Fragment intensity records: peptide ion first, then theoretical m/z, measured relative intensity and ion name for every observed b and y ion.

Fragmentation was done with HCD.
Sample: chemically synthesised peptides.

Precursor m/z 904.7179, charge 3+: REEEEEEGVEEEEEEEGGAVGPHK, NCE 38
(147.11, 68) [y1]
(269.16, 10) [y5++]
(284.17, 330) [y2]
(286.15, 90) [b2]
(304.68, 9) [y6++]
(333.19, 15) [y7++]
(361.70, 11) [y8++]
(381.22, 431) [y3]
(401.66, 34) [b6++]
(415.19, 158) [b3]
(438.25, 994) [y4]
(466.19, 34) [b7++]
(494.70, 84) [b8++]
(537.31, 335) [y5]
(544.23, 237) [b9++]
(544.24, 237) [b4]
(608.35, 119) [y6]
(608.75, 21) [b10++]
(665.37, 168) [y7]
(673.27, 347) [b11++]
(673.28, 347) [b5]
(722.39, 529) [y8]
(802.32, 409) [b13++]
(802.32, 409) [b6]
(851.44, 265) [y9]
(931.36, 332) [b15++]
(931.36, 332) [b7]
(980.48, 200) [y10]
(988.39, 1000) [b8]
(1087.45, 417) [b9]
(1109.52, 146) [y11]
(1216.50, 306) [b10]
(1238.56, 102) [y12]
(1345.54, 156) [b11]
(1367.61, 46) [y13]
(1474.58, 77) [b12]
(1496.65, 33) [y14]
(1603.62, 46) [b13]
(1625.69, 27) [y15]
(1732.67, 19) [b14]

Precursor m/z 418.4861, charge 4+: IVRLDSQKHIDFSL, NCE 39
(110.07, 1000) [H immonium]
(132.10, 662) [y1]
(185.13, 12) [b3++]
(213.16, 91) [b2]
(219.13, 116) [y2]
(299.19, 15) [b5++]
(369.26, 156) [b3]
(435.91, 39) [b11+++]
(470.78, 11) [b8++]
(482.34, 30) [b4]
(494.27, 59) [y8++]
(539.31, 157) [b9++]
(595.85, 68) [b10++]
(597.37, 471) [b5]
(653.37, 107) [b11++]
(684.40, 93) [b6]
(812.46, 183) [b7]
(940.56, 237) [b8]

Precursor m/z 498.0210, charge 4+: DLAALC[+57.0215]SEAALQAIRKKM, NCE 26
(150.06, 66) [y1]
(229.12, 409) [b2]
(278.15, 23) [y2]
(300.16, 165) [b3]
(353.55, 15) [y9+++]
(371.19, 202) [b4]
(377.23, 60) [y10+++]
(420.25, 17) [y11+++]
(437.77, 64) [y7++]
(449.26, 45) [y12+++]
(484.28, 216) [b5]
(494.31, 163) [y8++]
(502.60, 180) [y13+++]
(529.83, 428) [y9++]
(540.30, 397) [y14+++]
(562.35, 11) [y4]
(563.98, 133) [y15+++]
(565.35, 1000) [y10++]
(587.66, 322) [y16+++]
(629.87, 317) [y11++]
(644.31, 51) [b6]
(673.38, 800) [y12++]
(731.34, 26) [b7]
(746.47, 15) [y6]
(753.40, 450) [y13++]
(809.94, 181) [y14++]
(845.46, 23) [y15++]
(860.38, 31) [b8]
(874.53, 16) [y7]
(931.42, 11) [b9]

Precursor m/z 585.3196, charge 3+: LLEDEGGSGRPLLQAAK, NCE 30
(147.11, 68) [y1]
(218.15, 44) [y2]
(227.18, 220) [b2]
(289.19, 35) [y3]
(356.22, 20) [b3]
(417.25, 18) [y4]
(471.24, 16) [b4]
(520.81, 9) [y10++]
(530.33, 13) [y5]
(549.32, 38) [y11++]
(577.84, 171) [y12++]
(642.36, 183) [y13++]
(699.87, 326) [y14++]
(740.47, 24) [y7]
(764.39, 1000) [y15++]
(820.93, 287) [y16++]
(1111.54, 15) [b11]

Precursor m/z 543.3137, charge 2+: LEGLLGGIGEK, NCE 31
(147.11, 298) [y1]
(243.13, 743) [b2]
(276.16, 37) [y2]
(300.16, 490) [b3]
(333.18, 112) [y3]
(337.20, 30) [y7++]
(413.24, 165) [b4]
(446.26, 77) [y4]
(486.77, 43) [y10++]
(503.28, 96) [y5]
(560.30, 579) [y6]
(673.39, 583) [y7]
(786.47, 51) [y8]
(843.49, 1000) [y9]
(972.54, 206) [y10]

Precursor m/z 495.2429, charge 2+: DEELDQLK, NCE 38
(147.11, 415) [y1]
(245.08, 1000) [b2]
(260.20, 526) [y2]
(308.69, 16) [y5++]
(374.12, 154) [b3]
(388.26, 264) [y3]
(503.28, 713) [y4]
(616.37, 468) [y5]
(745.41, 339) [y6]
(874.45, 5) [y7]

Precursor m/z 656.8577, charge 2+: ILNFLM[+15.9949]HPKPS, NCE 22
(203.10, 995) [y2]
(227.18, 367) [b2]
(331.20, 56) [y3]
(341.22, 231) [b3]
(428.25, 582) [y4]
(486.75, 35) [y8++]
(488.29, 163) [b4]
(543.77, 1000) [y9++]
(555.81, 264) [b9++]
(565.31, 194) [y5]
(600.32, 520) [y10++]
(601.37, 82) [b5]
(604.34, 108) [b10++]
(712.34, 253) [y6]
(748.41, 80) [b6]
(825.43, 278) [y7]
(885.47, 419) [b7]
(972.50, 227) [y8]
(982.52, 19) [b8]
(1086.54, 416) [y9]
(1110.61, 521) [b9]
(1199.62, 28) [y10]

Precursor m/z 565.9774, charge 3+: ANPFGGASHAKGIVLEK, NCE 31
(147.11, 391) [y1]
(186.09, 323) [b2]
(276.16, 132) [y2]
(283.14, 24) [b3]
(389.24, 92) [y3]
(429.28, 16) [y8++]
(430.21, 39) [b4]
(488.31, 57) [y4]
(497.81, 43) [y9++]
(541.32, 38) [y10++]
(576.84, 18) [y11++]
(605.35, 115) [y12++]
(633.86, 1000) [y13++]
(658.41, 98) [y6]
(707.40, 725) [y14++]
(755.92, 642) [y15++]
(786.51, 60) [y7]
(857.55, 79) [y8]

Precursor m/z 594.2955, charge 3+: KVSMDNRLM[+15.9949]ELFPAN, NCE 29
(133.06, 845) [y1]
(204.10, 78) [y2]
(228.17, 28) [b2]
(301.15, 436) [y3]
(315.20, 7) [b3]
(446.24, 10) [b4]
(448.22, 23) [y4]
(546.27, 35) [b9++]
(561.27, 26) [b5]
(610.79, 247) [b10++]
(667.33, 577) [b11++]
(668.32, 86) [y11++]
(740.87, 1000) [b12++]
(789.39, 121) [b13++]
(824.91, 327) [b14++]
(944.50, 9) [b8]
(1220.58, 11) [b10]
(1333.66, 15) [b11]

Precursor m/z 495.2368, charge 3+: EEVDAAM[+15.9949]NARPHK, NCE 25
(147.11, 38) [y1]
(259.09, 73) [b2]
(381.22, 25) [y3]
(435.22, 80) [y7++]
(470.74, 309) [y8++]
(506.26, 370) [y9++]
(552.24, 37) [b10++]
(563.77, 1000) [y10++]
(600.77, 32) [b11++]
(613.31, 453) [y11++]
(669.30, 22) [b12++]
(677.83, 29) [y12++]

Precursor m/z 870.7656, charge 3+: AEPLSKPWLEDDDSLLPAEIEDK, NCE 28
(147.11, 27) [y1]
(201.09, 124) [b2]
(262.14, 40) [y2]
(298.14, 73) [b3]
(391.18, 46) [y3]
(401.20, 189) [y7++]
(411.22, 45) [b4]
(457.75, 56) [y8++]
(498.26, 15) [b5]
(504.27, 49) [y4]
(626.35, 13) [b6]
(633.31, 37) [y5]
(704.35, 47) [y6]
(792.36, 53) [b14++]
(801.40, 1000) [y7]
(848.91, 25) [b15++]
(905.45, 17) [b16++]
(914.48, 245) [y8]
(953.98, 17) [b17++]
(992.97, 16) [y17++]
(1022.57, 21) [b9]
(1027.57, 66) [y9]
(1100.54, 37) [y19++]
(1114.60, 42) [y10]
(1151.61, 20) [b10]
(1205.60, 118) [y21++]
(1229.63, 28) [y11]
(1496.69, 32) [b13]
(1583.72, 21) [b14]

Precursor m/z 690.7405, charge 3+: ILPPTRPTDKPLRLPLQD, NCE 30
(134.04, 51) [y1]
(227.18, 253) [b2]
(262.10, 57) [y2]
(324.23, 8) [b3]
(472.24, 31) [y4]
(476.28, 57) [y8++]
(540.33, 36) [y9++]
(585.32, 14) [y5]
(741.43, 7) [y6]
(743.45, 12) [b13++]
(774.95, 6) [y13++]
(825.47, 24) [y14++]
(854.51, 12) [y7]
(874.00, 345) [y15++]
(905.06, 15) [b16++]
(922.52, 1000) [y16++]
(951.56, 74) [y8]
(979.07, 23) [y17++]
(991.56, 9) [b9]
(1079.66, 67) [y9]
(1392.78, 7) [y12]